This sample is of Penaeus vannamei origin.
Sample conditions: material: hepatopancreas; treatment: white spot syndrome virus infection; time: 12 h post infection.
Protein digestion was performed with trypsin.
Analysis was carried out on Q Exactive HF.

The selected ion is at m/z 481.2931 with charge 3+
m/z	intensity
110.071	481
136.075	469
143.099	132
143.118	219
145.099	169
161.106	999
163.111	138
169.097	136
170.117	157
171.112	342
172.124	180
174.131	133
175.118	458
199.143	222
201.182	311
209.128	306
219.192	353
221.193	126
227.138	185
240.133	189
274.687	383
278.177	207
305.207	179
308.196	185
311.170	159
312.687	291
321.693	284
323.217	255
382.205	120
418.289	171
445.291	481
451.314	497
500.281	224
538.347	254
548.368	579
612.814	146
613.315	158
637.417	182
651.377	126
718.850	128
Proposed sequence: VAVAAPAAAATPK[iTRAQ8plex]
P(correct): 60%
Precursor neutral mass: 1440.857 Da
Assignments:
110.071	481	none
136.075	469	none
143.099	132	none
143.118	219	a2
145.099	169	none
161.106	999	none
163.111	138	none
169.097	136	none
170.117	157	none
171.112	342	b2
172.124	180	none
174.131	133	none
175.118	458	none
199.143	222	none
201.182	311	none
209.128	306	none
219.192	353	none
221.193	126	none
227.138	185	none
240.133	189	internal-AAP
274.687	383	y2++
278.177	207	none
305.207	179	none
308.196	185	none
311.170	159	internal-AAPA
312.687	291	none
321.693	284	none
323.217	255	none
382.205	120	internal-PAAAA
418.289	171	none
445.291	481	none
451.314	497	y1
500.281	224	none
538.347	254	none
548.368	579	y2
612.814	146	none
613.315	158	none
637.417	182	none
651.377	126	b8
718.850	128	none